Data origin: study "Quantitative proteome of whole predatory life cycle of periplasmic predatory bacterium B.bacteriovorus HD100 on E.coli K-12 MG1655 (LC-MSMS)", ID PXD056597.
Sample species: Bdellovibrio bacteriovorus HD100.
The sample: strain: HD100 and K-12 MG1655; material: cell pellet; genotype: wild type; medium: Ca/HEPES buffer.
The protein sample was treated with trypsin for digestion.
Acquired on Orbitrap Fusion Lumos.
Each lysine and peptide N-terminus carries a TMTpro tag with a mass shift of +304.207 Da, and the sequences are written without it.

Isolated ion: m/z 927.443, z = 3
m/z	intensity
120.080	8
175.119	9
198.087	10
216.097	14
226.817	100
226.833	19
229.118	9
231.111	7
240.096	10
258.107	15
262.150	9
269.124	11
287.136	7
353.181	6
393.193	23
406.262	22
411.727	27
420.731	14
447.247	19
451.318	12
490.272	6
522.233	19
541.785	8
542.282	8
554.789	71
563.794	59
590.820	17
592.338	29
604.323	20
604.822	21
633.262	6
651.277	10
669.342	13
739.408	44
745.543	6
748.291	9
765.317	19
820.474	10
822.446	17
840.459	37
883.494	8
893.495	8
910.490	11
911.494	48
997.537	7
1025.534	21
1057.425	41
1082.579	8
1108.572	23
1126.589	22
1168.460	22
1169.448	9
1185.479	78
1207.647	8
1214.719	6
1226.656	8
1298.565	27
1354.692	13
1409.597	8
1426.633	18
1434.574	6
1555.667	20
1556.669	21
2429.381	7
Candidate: TWFTANTVEQIQEYNEEMSR (confident, 99%)
Mods: only the fixed ones
Theoretical neutral mass: 2779.3084 Da
Backbone bonds with an ion: 18 of 19
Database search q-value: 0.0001
Organism: Bdellovibrio bacteriovorus
Measured neutral mass: 2779.307 Da
Ions assigned:
175.119 → y1
262.150 → y2
393.193 → y3
522.233 → y4
651.277 → y5
765.317 → y6
1057.425 → y8
1185.479 → y9
1298.565 → y10
1426.633 → y11
1555.667 → y12
406.262 → b1
592.338 → b2
739.408 → b3
840.459 → b4
911.494 → b5
1025.534 → b6
1126.589 → b7
1354.692 → b9
633.262 → y5-18
748.291 → y6-17
1168.460 → y9-17
1409.597 → y11-17
822.446 → b4-18
893.495 → b5-18
1108.572 → b7-18
1207.647 → b8-18
883.494 → a5
997.537 → a6
198.087 → internal NT-18
216.097 → internal NT
229.118 → internal VE
240.096 → internal EQ-18
258.107 → internal EQ
269.124 → internal TAN-18
287.136 → internal TAN
120.080 → immonium F
1556.669 → y12 M+1